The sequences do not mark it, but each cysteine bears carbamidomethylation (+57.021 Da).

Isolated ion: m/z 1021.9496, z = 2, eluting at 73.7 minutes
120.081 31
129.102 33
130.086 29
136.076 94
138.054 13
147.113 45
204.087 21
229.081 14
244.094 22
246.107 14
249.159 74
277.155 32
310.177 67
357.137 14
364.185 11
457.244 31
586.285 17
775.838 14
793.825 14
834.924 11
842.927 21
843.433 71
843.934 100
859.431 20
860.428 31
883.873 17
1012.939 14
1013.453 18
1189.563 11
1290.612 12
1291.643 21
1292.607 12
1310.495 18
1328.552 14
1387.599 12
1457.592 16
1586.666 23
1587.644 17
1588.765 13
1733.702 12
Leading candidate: YLSEYNGDRTEEEFYK
Match confidence: 99%
Elemental formula: C91H127N21O33 | Monoisotopic mass: 2041.8905 Da | Precursor error: -2.9 ppm | Cleavages seen: 9 of 15 | Observed mass: 2041.885 Da | Order taken from the database: Y1-L2, N6-E11
Fragment assignments: immonium Y at 136.08, a(2) at 249.16, y(2) at 310.18, y(1) at 147.11, y(1)-H2O at 129.10, b(2) at 277.16, y(3) at 457.24, immonium F at 120.08, y(1)-NH3 at 130.09, b(13) at 1586.67, precursor-NH3(2+) at 1013.45, y(14)(2+) at 883.87, y(4) at 586.29, b(12) at 1457.59, y(12)(2+) at 775.84, b(13)(2+) at 793.83, precursor-H2O(2+) at 1012.94, b(11) at 1328.55, b(14) at 1733.70, y(11) at 1387.60, b(3) at 364.19

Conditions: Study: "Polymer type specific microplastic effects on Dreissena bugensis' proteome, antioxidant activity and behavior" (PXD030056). organism=Dreissena rostriformis bugensis. The sample: material: digestive gland. Protein digestion was performed with trypsin. The peptides were measured on Q Exactive HF-X.